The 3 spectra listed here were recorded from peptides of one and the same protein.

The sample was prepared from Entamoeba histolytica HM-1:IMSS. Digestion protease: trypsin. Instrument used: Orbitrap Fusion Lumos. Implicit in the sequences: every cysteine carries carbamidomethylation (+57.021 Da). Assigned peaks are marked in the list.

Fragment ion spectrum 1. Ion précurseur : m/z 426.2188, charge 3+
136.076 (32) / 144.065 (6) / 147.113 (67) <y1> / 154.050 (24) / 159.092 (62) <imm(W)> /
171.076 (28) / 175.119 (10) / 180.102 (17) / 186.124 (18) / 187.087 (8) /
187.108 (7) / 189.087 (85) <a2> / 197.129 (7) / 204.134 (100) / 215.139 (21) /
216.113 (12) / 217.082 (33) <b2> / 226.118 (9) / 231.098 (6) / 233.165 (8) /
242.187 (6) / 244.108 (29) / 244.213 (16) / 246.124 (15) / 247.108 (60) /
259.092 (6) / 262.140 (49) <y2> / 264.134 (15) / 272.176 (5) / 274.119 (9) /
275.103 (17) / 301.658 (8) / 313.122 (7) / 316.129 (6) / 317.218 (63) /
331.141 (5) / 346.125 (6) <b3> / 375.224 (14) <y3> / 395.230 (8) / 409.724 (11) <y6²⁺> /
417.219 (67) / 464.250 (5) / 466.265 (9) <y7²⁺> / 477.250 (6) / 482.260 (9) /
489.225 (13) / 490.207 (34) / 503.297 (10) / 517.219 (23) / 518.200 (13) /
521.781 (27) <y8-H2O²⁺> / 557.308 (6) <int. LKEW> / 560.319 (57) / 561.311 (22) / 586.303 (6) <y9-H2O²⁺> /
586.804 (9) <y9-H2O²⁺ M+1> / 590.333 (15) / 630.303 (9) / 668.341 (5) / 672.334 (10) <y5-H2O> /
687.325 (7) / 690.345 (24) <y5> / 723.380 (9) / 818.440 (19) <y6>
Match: SEELKEWIDK (confidence 99%)

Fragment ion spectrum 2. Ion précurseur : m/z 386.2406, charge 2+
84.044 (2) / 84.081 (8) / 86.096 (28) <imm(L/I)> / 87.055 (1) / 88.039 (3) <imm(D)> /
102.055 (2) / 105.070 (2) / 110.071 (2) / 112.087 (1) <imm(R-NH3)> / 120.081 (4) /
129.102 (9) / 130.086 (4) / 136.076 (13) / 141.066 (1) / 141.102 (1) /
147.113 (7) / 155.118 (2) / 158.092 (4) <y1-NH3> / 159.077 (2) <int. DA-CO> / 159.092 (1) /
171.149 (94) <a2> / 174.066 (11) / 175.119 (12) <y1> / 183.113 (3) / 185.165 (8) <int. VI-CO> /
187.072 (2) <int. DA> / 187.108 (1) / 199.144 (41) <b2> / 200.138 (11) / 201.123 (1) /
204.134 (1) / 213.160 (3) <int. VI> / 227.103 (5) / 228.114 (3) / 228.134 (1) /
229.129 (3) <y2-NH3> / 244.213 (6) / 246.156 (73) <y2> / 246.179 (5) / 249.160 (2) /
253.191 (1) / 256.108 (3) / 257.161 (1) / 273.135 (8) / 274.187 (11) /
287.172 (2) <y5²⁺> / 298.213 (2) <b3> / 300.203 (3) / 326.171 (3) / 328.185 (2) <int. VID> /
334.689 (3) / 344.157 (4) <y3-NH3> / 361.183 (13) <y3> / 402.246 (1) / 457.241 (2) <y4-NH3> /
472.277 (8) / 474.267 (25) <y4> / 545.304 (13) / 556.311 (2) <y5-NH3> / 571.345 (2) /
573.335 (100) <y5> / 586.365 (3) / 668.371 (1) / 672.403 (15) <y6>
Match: VVVIDAR (confidence 99%)

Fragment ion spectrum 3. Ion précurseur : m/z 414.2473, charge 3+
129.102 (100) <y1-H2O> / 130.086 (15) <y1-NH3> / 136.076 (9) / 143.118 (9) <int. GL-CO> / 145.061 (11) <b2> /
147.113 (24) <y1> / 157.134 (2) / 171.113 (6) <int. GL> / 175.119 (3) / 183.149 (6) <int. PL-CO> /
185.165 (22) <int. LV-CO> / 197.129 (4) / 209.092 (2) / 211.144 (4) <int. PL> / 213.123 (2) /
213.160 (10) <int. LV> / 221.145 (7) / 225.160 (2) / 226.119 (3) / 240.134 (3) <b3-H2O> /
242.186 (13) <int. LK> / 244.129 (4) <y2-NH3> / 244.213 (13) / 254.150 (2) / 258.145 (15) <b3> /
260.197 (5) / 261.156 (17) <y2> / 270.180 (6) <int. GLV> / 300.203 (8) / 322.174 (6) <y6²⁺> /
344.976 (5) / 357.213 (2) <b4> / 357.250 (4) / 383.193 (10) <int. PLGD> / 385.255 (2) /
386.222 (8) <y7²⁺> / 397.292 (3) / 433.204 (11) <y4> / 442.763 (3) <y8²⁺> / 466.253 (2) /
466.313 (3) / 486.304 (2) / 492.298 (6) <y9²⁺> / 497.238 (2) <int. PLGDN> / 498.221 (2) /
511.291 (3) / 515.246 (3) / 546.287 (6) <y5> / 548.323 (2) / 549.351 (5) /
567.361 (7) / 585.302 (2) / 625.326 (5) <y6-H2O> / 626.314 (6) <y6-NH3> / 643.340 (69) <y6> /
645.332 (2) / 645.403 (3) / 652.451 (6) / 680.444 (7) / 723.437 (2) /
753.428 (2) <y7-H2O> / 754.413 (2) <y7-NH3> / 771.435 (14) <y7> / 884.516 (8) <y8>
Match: SGLVLKPLGDNK (confidence 99%)

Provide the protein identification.
START domain-containing protein (EHI_080260, C4M8Y1).

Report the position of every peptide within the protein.
SEELKEWIDK (21-30), SGLVLKPLGDNK (164-175), VVVIDAR (181-187).

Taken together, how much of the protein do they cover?
Coverage by residue: 29 of 218 (13%).